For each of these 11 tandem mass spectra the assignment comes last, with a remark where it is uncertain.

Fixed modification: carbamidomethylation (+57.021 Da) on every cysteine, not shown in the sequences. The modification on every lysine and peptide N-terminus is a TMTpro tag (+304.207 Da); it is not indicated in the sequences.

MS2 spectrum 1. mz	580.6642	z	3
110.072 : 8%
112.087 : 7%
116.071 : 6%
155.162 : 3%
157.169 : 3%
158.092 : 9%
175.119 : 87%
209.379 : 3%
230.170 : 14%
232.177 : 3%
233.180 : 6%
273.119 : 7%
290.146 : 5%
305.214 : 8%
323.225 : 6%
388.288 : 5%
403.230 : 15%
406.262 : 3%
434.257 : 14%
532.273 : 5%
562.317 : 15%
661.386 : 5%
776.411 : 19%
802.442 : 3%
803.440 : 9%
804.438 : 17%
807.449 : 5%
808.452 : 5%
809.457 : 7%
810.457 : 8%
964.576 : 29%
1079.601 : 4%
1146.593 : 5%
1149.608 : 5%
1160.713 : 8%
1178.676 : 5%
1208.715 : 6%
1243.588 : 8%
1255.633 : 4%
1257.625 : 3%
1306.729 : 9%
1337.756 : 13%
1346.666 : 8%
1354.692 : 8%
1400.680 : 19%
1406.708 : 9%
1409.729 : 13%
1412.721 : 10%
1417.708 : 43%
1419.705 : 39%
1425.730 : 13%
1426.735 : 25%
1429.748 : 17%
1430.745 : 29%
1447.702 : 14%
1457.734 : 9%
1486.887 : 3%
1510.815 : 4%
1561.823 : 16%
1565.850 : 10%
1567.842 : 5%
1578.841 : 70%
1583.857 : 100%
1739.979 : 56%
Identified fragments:
175.119 → y(1)
1739.979 → precursor
964.576 → y(5)
776.411 → b(4)
562.317 → b(2)
403.230 → y(3)
434.257 → b(1)
1337.756 → b(6)
158.092 → y(1)-17
1306.729 → y(8)
305.214 → whole tag
273.119 → y(2)-17
112.087 → imm. R-17
1208.715 → b(5)
661.386 → b(3)
532.273 → y(4)
290.146 → y(2)
1178.676 → y(7)
1079.601 → y(6)
406.262 → a(1)
Potential peptides:
  EQVDKELDR [almost certain]

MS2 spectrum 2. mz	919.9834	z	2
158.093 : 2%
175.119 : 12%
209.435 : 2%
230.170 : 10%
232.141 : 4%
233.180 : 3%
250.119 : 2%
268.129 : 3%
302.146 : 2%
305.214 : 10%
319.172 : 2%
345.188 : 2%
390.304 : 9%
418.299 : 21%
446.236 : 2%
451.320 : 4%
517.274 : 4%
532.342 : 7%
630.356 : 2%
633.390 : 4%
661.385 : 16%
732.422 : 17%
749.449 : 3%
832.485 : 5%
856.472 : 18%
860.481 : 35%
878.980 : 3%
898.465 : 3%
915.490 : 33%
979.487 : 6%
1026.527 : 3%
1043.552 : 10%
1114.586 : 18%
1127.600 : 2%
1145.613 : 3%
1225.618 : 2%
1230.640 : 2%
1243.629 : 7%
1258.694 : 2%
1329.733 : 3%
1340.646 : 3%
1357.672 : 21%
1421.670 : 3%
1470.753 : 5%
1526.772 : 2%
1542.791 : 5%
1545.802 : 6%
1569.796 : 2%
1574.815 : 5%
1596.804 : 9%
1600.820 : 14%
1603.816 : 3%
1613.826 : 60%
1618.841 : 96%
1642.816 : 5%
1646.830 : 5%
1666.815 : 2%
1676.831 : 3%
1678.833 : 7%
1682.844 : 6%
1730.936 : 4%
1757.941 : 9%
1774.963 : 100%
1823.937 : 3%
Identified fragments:
860.481 → b(5)
915.490 → y(9)-64
1357.672 → y(13)-64
418.299 → b(1)
1114.586 → y(11)-64
732.422 → b(4)
661.385 → b(3)
175.119 → y(1)
305.214 → whole tag
1043.552 → y(10)-64
390.304 → a(1)
532.342 → b(2)
1243.629 → y(12)-64
979.487 → y(9)
832.485 → a(5)
1646.830 → b(13)-18
633.390 → a(3)
517.274 → y(5)-64
1145.613 → b(8)
1421.670 → y(13)
1329.733 → b(10)
158.093 → y(1)-17
630.356 → y(6)-64
1127.600 → b(8)-18
1258.694 → b(9)
446.236 → y(4)-64
345.188 → y(3)-64
Potential peptides:
  LNEAQPSTIATSM[Oxidation]R [almost certain]

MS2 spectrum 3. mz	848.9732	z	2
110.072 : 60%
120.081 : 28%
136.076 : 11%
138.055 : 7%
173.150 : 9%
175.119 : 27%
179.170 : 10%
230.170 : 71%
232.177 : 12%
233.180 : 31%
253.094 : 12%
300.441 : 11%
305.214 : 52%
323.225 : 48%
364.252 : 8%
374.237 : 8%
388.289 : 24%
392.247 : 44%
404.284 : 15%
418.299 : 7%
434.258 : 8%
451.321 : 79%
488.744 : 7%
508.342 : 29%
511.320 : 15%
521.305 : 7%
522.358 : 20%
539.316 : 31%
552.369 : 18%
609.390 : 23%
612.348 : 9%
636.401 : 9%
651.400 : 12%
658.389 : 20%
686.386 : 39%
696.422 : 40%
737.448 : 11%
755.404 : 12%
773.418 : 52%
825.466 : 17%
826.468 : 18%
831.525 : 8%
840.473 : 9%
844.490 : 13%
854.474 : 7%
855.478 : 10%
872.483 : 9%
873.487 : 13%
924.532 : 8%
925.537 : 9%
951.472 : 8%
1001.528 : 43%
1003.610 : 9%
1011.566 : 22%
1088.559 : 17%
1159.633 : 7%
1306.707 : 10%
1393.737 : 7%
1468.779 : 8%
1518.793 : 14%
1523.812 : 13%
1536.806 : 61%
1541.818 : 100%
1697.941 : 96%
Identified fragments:
451.321 → y(1)
773.418 → b(4)
305.214 → whole tag
392.247 → b(1)
1001.528 → b(6)
696.422 → y(4)
686.386 → b(3)
539.316 → b(2)
120.081 → imm. F
609.390 → y(3)
1011.566 → y(7)
658.389 → a(3)
826.468 → y(5)+i
552.369 → y(2)
825.466 → y(5)
1088.559 → b(7)
511.320 → a(2)
844.490 → a(5)
755.404 → b(4)-18
925.537 → y(6)+i
872.483 → b(5)
364.252 → a(1)
924.532 → y(6)
521.305 → b(2)-18
854.474 → b(5)-18
Potential peptides:
  SFFSVESGTK [almost certain]

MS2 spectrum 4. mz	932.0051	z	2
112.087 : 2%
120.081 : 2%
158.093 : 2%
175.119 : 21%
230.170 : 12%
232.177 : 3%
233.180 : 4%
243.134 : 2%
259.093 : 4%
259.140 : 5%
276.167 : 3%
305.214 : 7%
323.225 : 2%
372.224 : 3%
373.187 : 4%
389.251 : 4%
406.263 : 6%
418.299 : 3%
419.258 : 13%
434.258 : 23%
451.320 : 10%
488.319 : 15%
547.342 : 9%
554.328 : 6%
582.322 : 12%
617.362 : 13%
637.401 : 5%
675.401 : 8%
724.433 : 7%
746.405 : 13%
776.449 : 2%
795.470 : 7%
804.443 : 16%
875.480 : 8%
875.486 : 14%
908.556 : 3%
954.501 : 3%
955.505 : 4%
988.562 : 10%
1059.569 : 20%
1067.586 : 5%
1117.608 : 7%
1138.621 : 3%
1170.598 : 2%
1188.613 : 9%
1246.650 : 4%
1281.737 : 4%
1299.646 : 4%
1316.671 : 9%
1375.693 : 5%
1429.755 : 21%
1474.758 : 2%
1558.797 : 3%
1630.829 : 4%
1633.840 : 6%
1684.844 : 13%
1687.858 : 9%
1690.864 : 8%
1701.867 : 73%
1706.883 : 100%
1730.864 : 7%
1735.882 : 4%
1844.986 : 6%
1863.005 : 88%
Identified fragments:
1863.005 → precursor
434.258 → b(1)
175.119 → y(1)
1429.755 → y(12)
1059.569 → y(9)
804.443 → b(4)
488.319 → y(4)
617.362 → y(5)
746.405 → y(6)
988.562 → b(6)
1188.613 → y(10)
547.342 → b(2)
1316.671 → y(11)
675.401 → b(3)
875.480 → b(5)
305.214 → whole tag
1117.608 → b(7)
406.263 → a(1)
1375.693 → b(9)
259.140 → y(2)-17
389.251 → y(3)
1246.650 → b(8)
1299.646 → y(11)-17
276.167 → y(2)
372.224 → y(3)-17
158.093 → y(1)-17
1474.758 → b(10)
776.449 → a(4)
112.087 → imm. R-17
1170.598 → y(10)-18
Potential peptides:
  ELQEALEEEVLTR [almost certain]

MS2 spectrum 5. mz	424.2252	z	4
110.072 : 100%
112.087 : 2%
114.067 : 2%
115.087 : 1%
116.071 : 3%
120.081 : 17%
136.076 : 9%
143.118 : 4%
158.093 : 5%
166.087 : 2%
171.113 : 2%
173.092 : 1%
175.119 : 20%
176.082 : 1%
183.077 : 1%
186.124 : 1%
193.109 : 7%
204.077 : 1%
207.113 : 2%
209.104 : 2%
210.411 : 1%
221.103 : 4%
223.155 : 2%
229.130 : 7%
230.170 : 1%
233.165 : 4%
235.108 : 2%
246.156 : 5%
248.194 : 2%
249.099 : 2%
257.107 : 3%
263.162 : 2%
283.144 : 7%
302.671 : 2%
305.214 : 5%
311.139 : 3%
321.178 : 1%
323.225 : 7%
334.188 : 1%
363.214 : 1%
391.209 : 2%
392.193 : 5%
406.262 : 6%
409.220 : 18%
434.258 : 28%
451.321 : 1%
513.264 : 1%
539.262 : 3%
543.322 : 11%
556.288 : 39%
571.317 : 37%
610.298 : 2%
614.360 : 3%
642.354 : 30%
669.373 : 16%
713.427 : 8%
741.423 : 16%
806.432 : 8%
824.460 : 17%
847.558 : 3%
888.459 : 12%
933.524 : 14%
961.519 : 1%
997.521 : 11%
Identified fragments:
110.072 → imm. H
556.288 → y(4)
571.317 → b(2)
642.354 → b(3)
434.258 → b(1)
175.119 → y(1)
409.220 → y(3)
824.460 → b(5)-64
120.081 → imm. F
669.373 → y(5)
741.423 → b(4)
888.459 → b(5)
543.322 → a(2)
136.076 → imm. Y
713.427 → a(4)
806.432 → y(6)
283.144 → internal-FY-28
229.130 → y(2)-17
406.262 → a(1)
305.214 → whole tag
158.093 → y(1)-17
246.156 → y(2)
392.193 → y(3)-17
143.118 → internal-AV-28
311.139 → internal-FY
614.360 → a(3)
539.262 → y(4)-17
209.104 → internal-HA
235.108 → internal-YA
171.113 → internal-AV
207.113 → internal-YA-28
391.209 → y(3)-18
112.087 → imm. R-17
961.519 → b(6)-64
513.264 → b(6)^2
Potential peptides:
  EHAVM[Oxidation]HLFYAR [almost certain]

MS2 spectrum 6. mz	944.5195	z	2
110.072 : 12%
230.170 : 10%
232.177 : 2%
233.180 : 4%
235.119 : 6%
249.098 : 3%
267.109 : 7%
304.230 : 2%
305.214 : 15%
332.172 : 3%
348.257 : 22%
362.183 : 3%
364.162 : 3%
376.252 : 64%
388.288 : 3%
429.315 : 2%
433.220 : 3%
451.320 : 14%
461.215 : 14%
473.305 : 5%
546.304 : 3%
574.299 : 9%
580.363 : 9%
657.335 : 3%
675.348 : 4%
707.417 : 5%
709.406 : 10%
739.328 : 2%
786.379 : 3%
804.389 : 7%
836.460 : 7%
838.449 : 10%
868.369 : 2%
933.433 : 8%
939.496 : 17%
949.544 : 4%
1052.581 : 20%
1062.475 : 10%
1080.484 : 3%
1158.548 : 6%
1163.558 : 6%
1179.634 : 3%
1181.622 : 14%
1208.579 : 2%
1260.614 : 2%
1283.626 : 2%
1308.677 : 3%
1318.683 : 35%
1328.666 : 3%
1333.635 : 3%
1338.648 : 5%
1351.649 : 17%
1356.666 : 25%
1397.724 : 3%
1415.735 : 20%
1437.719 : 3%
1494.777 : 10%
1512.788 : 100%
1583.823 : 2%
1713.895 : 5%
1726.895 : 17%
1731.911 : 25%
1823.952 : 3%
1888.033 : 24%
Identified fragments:
1512.788 → y(10)
376.252 → b(1)
1318.683 → y(8)
1888.033 → precursor
348.257 → a(1)
1415.735 → y(9)
1052.581 → y(6)
939.496 → y(5)
305.214 → whole tag
461.215 → internal-PPHE
451.320 → y(1)
1181.622 → y(7)
110.072 → imm. H
838.449 → y(4)
1494.777 → y(10)-18
709.406 → y(3)
580.363 → y(2)
574.299 → internal-PPHEL
836.460 → b(5)
267.109 → internal-HE
235.119 → internal-PH
473.305 → b(2)
707.417 → b(4)
675.348 → internal-PPHELT
949.544 → b(6)
1308.677 → b(9)
332.172 → internal-PPH
1437.719 → b(10)
364.162 → internal-PHE
1397.724 → y(9)-18
1179.634 → b(8)
249.098 → internal-HE-18
Potential peptides:
  APPHELTEEEK [almost certain]

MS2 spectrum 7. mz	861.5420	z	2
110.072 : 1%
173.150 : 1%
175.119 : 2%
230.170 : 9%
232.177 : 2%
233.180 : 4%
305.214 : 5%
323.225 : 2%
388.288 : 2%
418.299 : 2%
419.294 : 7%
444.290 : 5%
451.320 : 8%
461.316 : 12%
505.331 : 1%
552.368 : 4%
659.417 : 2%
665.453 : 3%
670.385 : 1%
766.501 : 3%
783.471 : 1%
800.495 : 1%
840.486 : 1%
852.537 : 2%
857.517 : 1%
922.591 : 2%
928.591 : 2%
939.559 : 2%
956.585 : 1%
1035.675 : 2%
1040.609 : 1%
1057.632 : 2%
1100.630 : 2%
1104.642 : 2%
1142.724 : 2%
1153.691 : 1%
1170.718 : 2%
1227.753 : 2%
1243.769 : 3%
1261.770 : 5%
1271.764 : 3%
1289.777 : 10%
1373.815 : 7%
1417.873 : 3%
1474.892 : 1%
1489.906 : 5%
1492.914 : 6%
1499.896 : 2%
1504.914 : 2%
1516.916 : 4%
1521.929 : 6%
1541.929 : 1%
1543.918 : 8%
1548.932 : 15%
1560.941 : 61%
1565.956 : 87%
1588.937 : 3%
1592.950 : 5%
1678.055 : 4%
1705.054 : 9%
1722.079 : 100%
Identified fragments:
1722.079 → precursor
461.316 → b(1)
451.320 → y(1)
1261.770 → y(9)
305.214 → whole tag
552.368 → y(2)
766.501 → y(4)
1243.769 → y(9)-18
1271.764 → b(9)
665.453 → y(3)
1142.724 → a(8)
928.591 → a(6)
939.559 → b(6)-17
852.537 → precursor-18^2
922.591 → y(6)
1170.718 → b(8)
1035.675 → y(7)
659.417 → a(3)
1057.632 → b(7)
783.471 → b(4)-17
670.385 → b(3)-17
1040.609 → b(7)-17
857.517 → b(5)
800.495 → b(4)
956.585 → b(6)
840.486 → b(5)-17
1153.691 → b(8)-17
Potential peptides:
  RPELGVTLTK [highly likely]

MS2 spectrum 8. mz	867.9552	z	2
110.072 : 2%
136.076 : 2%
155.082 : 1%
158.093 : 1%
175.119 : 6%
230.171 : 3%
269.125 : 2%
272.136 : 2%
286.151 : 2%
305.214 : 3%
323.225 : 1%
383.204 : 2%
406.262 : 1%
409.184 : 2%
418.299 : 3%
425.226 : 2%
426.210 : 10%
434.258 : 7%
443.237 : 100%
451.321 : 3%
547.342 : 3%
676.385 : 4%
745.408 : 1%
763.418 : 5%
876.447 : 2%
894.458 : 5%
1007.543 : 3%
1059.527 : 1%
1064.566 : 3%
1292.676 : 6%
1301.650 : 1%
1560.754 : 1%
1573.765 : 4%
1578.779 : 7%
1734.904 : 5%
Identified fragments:
443.237 → y(4)
426.210 → y(4)-17
434.258 → b(1)
175.119 → y(1)
1292.676 → b(9)
894.458 → b(5)
763.418 → b(4)
1734.904 → precursor
676.385 → b(3)
305.214 → whole tag
1007.543 → b(6)
1064.566 → b(7)
547.342 → b(2)
269.125 → internal-PGN
876.447 → b(5)-18
272.136 → y(2)-17
425.226 → y(4)-18
1059.527 → y(10)
406.262 → a(1)
1301.650 → y(12)
158.093 → y(1)-17
745.408 → b(4)-18
155.082 → internal-PG
Potential peptides:
  ELESMIGIDPGNR [almost certain]

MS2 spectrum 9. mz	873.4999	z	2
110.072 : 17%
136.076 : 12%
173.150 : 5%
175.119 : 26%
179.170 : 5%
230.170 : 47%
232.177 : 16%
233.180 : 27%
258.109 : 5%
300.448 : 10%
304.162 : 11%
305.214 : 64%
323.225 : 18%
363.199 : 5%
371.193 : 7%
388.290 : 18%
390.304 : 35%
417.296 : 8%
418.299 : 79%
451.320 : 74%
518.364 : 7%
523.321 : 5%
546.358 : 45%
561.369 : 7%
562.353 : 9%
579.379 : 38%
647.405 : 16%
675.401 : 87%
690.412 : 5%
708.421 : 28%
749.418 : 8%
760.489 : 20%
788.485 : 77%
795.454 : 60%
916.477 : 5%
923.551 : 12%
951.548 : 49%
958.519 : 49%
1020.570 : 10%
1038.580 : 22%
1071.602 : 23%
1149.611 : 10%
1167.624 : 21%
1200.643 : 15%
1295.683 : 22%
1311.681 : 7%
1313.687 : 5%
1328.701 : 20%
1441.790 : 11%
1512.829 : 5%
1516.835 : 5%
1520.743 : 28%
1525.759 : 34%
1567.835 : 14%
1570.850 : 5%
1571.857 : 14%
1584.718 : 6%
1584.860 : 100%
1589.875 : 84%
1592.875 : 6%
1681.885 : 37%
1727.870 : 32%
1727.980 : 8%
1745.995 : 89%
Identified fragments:
1745.995 → precursor
675.401 → b(3)
418.299 → b(1)
788.485 → b(4)
451.320 → y(1)
305.214 → whole tag
795.454 → y(4)
958.519 → y(5)
951.548 → b(5)
546.358 → b(2)
579.379 → y(2)
390.304 → a(1)
708.421 → y(3)
1071.602 → y(6)
1038.580 → b(6)
1295.683 → b(8)
1167.624 → b(7)
760.489 → a(4)
1328.701 → y(8)
647.405 → a(3)
1200.643 → y(7)
923.551 → a(5)
136.076 → imm. Y
1149.611 → b(7)-18
1020.570 → b(6)-18
562.353 → y(2)-17
518.364 → a(2)
371.193 → internal-QEL
561.369 → y(2)-18
1311.681 → y(8)-17
258.109 → internal-QE
690.412 → y(3)-18
Potential peptides:
  LQELYSEQK [almost certain]

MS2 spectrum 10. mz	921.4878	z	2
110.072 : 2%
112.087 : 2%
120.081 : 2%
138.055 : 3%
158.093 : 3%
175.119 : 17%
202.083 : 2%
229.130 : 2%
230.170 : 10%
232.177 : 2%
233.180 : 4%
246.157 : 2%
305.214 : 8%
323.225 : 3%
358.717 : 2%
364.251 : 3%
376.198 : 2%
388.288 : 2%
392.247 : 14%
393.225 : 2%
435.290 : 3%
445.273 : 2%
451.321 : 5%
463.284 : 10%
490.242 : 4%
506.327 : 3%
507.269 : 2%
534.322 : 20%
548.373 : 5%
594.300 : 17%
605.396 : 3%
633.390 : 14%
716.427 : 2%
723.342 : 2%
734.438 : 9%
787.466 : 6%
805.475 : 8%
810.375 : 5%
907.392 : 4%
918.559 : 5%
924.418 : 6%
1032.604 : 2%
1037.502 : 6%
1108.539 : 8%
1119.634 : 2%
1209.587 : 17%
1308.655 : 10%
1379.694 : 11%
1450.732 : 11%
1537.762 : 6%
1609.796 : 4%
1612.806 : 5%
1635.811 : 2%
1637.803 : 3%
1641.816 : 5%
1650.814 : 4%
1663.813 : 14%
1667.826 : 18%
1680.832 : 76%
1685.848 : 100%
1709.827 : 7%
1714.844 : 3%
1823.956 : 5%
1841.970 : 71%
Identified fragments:
1841.970 → precursor
534.322 → b(3)
175.119 → y(1)
1379.694 → y(13)
1308.655 → y(12)
463.284 → b(2)
305.214 → whole tag
506.327 → a(3)
435.290 → a(2)
158.093 → y(1)-17
393.225 → y(3)
120.081 → imm. F
229.130 → y(2)-17
110.072 → imm. H
376.198 → y(3)-17
112.087 → imm. R-17
246.157 → y(2)
445.273 → b(2)-18
Potential peptides:
  ASAPHGPLDMAPFAR [more likely than not]
  SAAPHGPLDMAPFAR [less likely]
These differ by one swap of neighbours.

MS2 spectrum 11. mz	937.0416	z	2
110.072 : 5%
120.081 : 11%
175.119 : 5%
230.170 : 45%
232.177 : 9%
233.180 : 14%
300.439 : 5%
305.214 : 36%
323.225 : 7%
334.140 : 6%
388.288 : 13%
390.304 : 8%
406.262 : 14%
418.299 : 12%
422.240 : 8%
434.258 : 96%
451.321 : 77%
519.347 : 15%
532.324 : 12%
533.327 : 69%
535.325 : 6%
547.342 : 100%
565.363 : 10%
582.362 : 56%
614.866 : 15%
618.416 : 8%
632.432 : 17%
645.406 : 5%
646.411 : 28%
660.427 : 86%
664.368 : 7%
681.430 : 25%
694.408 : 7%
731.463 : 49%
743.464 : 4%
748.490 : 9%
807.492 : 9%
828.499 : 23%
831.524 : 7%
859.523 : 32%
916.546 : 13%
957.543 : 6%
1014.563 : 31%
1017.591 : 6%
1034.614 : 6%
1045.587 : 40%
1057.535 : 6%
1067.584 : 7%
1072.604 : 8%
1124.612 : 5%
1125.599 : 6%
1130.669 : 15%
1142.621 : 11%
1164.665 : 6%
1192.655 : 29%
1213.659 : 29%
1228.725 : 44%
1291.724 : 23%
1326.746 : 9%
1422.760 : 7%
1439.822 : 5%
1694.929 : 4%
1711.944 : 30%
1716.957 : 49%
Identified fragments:
547.342 → b(2)
434.258 → b(1)
660.427 → b(3)
451.321 → y(1)
582.362 → y(2)
731.463 → b(4)
1045.587 → b(7)
305.214 → whole tag
859.523 → b(5)
1014.563 → y(6)
1213.659 → y(8)
1192.655 → b(8)
681.430 → y(3)
1291.724 → b(9)
828.499 → y(4)
632.432 → a(3)
519.347 → a(2)
406.262 → a(1)
916.546 → b(6)
120.081 → imm. F
1142.621 → y(7)
1326.746 → y(9)
1422.760 → b(10)
831.524 → a(5)
1164.665 → a(8)
1017.591 → a(7)
334.140 → internal-GEF
957.543 → y(5)
1125.599 → y(7)-17
1439.822 → y(10)
1124.612 → y(7)-18
Potential peptides:
  ELIAQGEFVMK [almost certain]

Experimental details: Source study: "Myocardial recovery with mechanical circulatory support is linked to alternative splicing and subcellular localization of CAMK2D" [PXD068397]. The material is from Homo sapiens. The study seeks molecular signatures of myocardial recovery (reverse remodeling) after left ventricular assist device support in heart failure. Paired pre- and post-LVAD myocardial samples from responders and non-responders, plus non-failing control hearts, were profiled by RNA-seq and TMT proteomics and phosphoproteomics, with follow-up in rodent cardiomyocytes and engineered heart tissues. Enzymatic digestion was performed using trypsin. The mass spectrometer was Q Exactive HF-X. Processing: isotope clusters collapsed and converted to charge 1; other peaks left as measured.